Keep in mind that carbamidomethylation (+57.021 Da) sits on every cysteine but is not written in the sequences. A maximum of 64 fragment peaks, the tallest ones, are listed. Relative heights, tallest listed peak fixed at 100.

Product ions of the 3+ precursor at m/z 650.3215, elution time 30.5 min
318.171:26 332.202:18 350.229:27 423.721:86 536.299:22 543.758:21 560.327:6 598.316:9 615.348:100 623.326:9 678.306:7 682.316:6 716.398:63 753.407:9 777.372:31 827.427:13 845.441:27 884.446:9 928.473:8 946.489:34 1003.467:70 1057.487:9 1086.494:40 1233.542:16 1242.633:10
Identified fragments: [(615.348, "y(6)"), (716.398, "y(7)"), (845.441, "y(8)"), (946.489, "y(9)"), (536.299, "b(4)"), (623.326, "b(5)"), (777.372, "b(7)"), (1003.467, "b(9)"), (1233.542, "b(11)"), (598.316, "y(6)-NH3"), (827.427, "y(8)-H2O"), (928.473, "y(9)-H2O"), (1086.494, "b(10)-H2O"), (543.758, "b(10)-H2O++")]
Leading candidate: HVLWSN(-nh3)GPETETPTVGNK
Assignment confidence: 40%
Precursor neutral mass: 1947.943 Da

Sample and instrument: The material is from Arabidopsis thaliana. Sample conditions: strain: Col-0; time: 2.5 weeks growth; medium: soil, 16 hour photoperiod. Protease for the digest: trypsin. Spectra from Q Exactive.